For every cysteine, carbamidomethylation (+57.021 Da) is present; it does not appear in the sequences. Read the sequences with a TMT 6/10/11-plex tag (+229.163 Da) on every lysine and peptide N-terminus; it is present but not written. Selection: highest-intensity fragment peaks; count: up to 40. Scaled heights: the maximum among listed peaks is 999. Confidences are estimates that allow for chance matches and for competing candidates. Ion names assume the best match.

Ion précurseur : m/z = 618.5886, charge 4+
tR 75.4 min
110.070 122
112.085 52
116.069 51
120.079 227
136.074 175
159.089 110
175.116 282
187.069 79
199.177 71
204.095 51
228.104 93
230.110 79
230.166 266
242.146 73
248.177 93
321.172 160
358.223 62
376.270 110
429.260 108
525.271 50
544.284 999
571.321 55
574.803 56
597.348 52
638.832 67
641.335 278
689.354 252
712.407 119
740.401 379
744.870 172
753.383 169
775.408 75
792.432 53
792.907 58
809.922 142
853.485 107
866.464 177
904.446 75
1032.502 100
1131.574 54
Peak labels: 175.116 is y1 +R | 792.432 is y7 | 525.271 is y9(2+) +QE | 574.803 is y10(2+) +V | 638.832 is y11(2+) +Q | 689.354 is y12(2+) +T | 753.383 is y13(2+) +Q | 809.922 is y14(2+) +L | 866.464 is y15(2+) +L | 358.223 is b2 +GA | 429.260 is b3 +A | 544.284 is b4 +D | 641.335 is b5 +P | 740.401 is b6 +V | 853.485 is b7 +L | 571.321 is y5-NH3 | 775.408 is y7-NH3 | 904.446 is y8-NH3 | 1032.502 is y9-NH3 | 1131.574 is y10-NH3 | 744.870 is y13-NH3(2+) | 712.407 is a6 | 187.069 is int AD | 230.110 is int QT | 242.146 is int LQ | 112.085 is imm R-NH3 | 120.079 is imm F | 230.166 is cleaved tag
Proposed peptide: GAADPVLLQTQVQEGFGSLRR
Certainty: 99%
Mods: only the fixed ones; Formula: C105[13C]4H180N31[15N]O33; Theoretical neutral mass: 2470.3495 Da; Precursor error: -9.8 ppm; Matched intensity: 80%; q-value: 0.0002; Protein match: SAC3 domain-containing protein 1 (Sac3d1, A6H687); Taxon: Mus musculus; Observed mass: 2470.325 Da

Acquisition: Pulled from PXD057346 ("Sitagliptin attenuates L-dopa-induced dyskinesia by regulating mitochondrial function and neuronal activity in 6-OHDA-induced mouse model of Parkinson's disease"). organism=Mus musculus. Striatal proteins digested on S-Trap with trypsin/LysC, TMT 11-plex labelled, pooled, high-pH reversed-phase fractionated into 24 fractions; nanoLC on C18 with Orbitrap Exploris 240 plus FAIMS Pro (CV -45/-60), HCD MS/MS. Protein digestion was performed with trypsin. For these measurements the instrument was Orbitrap Exploris 240 and fragmentation was done by HCD.